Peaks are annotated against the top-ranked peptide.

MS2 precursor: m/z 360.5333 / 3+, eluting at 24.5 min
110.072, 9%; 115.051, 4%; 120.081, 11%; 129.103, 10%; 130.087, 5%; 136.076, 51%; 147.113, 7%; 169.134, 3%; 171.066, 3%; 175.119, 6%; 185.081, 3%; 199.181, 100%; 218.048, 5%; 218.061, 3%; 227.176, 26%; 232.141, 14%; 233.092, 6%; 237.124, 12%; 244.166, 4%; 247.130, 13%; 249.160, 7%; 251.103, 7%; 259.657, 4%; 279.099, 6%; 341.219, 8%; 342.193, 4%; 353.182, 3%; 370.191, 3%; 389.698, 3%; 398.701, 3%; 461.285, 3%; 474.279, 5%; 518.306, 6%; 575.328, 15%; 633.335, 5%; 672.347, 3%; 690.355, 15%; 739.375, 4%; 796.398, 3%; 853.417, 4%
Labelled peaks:
175.119  y1 +R
232.141  y2 +G
474.279  y3 +K[+114.0429]
575.328  y4 +T
690.355  y5 +D
853.417  y6 +Y
227.176  b2 +LI
672.347  y5-H2O
199.181  a2
251.103  internal-YD-CO
279.099  internal-YD
136.076  immonium Y
Rank 1: LIYDTK[+114.0429]GR
ID confidence: 99%
Theoretical neutral mass: 1078.5771 Da; Cleavages seen: 6 of 7; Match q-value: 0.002; Species: Homo sapiens; Residues the ladder does not order: none

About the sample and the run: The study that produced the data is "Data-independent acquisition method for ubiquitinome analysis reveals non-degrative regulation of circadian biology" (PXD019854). The origin of the sample is Homo sapiens. Sample conditions: strain: U2OS; material: cells; treatment: MG132 (proteasome inhibitor); dose: 10 µM; time: 4 h; medium: DMEM with 10% fetal bovine serum; extract: diGly (K-ε-GG) antibody enrichment; fraction: pool P1. Digest: trypsin. Fragment spectra were generated by HCD and measured on Q Exactive.